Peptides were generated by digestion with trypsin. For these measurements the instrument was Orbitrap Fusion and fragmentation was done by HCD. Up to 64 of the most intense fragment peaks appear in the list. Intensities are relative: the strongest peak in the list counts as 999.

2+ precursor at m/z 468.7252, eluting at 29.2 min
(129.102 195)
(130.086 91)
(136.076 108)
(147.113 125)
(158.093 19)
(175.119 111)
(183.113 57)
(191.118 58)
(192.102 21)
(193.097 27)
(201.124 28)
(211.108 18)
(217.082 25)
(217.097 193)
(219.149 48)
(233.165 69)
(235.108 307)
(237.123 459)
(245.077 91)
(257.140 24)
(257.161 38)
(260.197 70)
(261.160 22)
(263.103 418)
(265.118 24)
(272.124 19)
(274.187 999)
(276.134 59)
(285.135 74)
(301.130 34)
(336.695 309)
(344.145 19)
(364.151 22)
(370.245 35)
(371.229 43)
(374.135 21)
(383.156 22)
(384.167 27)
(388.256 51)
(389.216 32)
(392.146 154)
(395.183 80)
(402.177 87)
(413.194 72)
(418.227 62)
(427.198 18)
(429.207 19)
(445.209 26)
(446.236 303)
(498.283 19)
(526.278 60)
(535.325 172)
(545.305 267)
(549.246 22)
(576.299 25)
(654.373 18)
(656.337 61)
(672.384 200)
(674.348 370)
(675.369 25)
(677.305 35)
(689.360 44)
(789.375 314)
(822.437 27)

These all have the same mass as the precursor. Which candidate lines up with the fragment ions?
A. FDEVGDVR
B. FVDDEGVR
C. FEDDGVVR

The answer is A. Counting the matched b and y ions gives 9 for A, 4 for B and 6 for C.

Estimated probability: 0.99
Matched peaks:
  158.093 y1-NH3
  175.119 y1
  217.082 int(DE-CO)
  235.108 a2
  245.077 int(DE)
  257.161 y2-NH3
  263.103 b2
  272.124 int(VGD)
  274.187 y2
  344.145 int(DEV)
  364.151 a3
  374.135 b3-H2O
  389.216 y3
  392.146 b3
  429.207 y4-NH3
  446.236 y4
  545.305 y5
  656.337 y6-H2O
  674.348 y6
  789.375 y7